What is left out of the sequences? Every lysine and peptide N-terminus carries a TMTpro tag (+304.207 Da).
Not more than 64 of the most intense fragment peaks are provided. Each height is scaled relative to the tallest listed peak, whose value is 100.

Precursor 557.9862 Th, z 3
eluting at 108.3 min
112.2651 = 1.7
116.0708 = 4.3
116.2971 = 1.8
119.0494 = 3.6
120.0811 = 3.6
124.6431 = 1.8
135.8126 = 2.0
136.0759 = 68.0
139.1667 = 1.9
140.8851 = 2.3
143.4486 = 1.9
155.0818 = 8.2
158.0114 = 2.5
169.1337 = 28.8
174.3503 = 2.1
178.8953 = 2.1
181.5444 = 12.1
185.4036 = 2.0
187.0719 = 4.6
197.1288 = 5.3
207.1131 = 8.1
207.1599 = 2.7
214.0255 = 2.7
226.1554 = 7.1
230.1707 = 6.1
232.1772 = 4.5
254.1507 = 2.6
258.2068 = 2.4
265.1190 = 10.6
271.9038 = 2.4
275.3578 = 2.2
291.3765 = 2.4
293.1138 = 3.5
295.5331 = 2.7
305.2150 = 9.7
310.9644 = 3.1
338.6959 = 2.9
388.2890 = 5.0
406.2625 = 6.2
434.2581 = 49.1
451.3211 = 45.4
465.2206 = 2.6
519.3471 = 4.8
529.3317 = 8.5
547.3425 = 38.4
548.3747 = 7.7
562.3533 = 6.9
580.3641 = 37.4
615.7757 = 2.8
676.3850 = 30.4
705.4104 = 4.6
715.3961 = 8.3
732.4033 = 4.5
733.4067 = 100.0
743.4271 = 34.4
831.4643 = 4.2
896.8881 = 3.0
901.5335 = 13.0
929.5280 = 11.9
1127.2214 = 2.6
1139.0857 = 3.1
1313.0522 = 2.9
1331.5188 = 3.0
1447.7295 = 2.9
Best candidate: ELEGPVYEK [confident]
PTMs: only the fixed ones
Elemental formula: C64[13C]14H124N12[15N]4O23
Calculated monoisotopic mass: 1670.9376 Da
Precursor error: -0.5 ppm
Intensity explained: 79%
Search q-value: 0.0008
Organism: Mus musculus
Measured neutral mass: 1670.937 Da
Order not fixed by the main ion series: P5-V6
Annotation: 136.0759 -> immonium Y, 155.0818 -> GP internal, 169.1337 -> PV-CO internal, 187.0719 -> EG internal, 197.1288 -> PV internal, 254.1507 -> GPV internal, 265.1190 -> YE-CO internal, 293.1138 -> YE internal, 305.2150 -> whole tag, 406.2625 -> a1+, 434.2581 -> b1+, 451.3211 -> y1+, 519.3471 -> a2+, 529.3317 -> b2-H2O+, 547.3425 -> b2+, 562.3533 -> y2-H2O+, 580.3641 -> y2+, 676.3850 -> b3+, 705.4104 -> a4+, 715.3961 -> b4-H2O+, 733.4067 -> b4+, 743.4271 -> y3+, 901.5335 -> a6+, 929.5280 -> b6+

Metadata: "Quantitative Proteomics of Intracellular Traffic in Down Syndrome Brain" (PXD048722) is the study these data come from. The sample was taken from Mus musculus. Proteins were subjected to digestion with trypsin. The instrument used was Orbitrap Fusion.